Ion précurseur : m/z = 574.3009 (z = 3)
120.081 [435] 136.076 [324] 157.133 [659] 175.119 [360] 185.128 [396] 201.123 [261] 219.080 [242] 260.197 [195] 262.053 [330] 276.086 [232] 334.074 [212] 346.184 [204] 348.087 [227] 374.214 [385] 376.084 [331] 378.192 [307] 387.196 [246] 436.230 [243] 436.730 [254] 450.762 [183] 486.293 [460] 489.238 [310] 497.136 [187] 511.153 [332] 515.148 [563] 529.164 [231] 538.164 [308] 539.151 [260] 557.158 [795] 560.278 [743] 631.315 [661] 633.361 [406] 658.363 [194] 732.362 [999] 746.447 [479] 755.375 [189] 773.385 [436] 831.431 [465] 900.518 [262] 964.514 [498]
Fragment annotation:
175.119 → y1+ +R
374.214 → y4+ +AAG
489.238 → y5+ +D
560.278 → y6+ +A
631.315 → y7+ +A
732.362 → y8+ +T
831.431 → y9+ +V
773.385 → b7-H2O+
387.196 → b7-H2O++
436.730 → b8-H2O++
Match: M(ox)KS(fo)VVTTVVTAADAAGR (very low, 15%) or M(ox)KSVVT(fo)TVVTAADAAGR (very low, 10%) or M(ox)KSVVTT(fo)VVTAADAAGR (very low, 10%)
The doubt is over which residue is modified.
Neutral mass: 1719.881 Da

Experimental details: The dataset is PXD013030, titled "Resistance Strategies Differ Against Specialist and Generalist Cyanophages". Digestion: trypsin. Peptides were fragmented with HCD and the spectra were recorded on Q Exactive.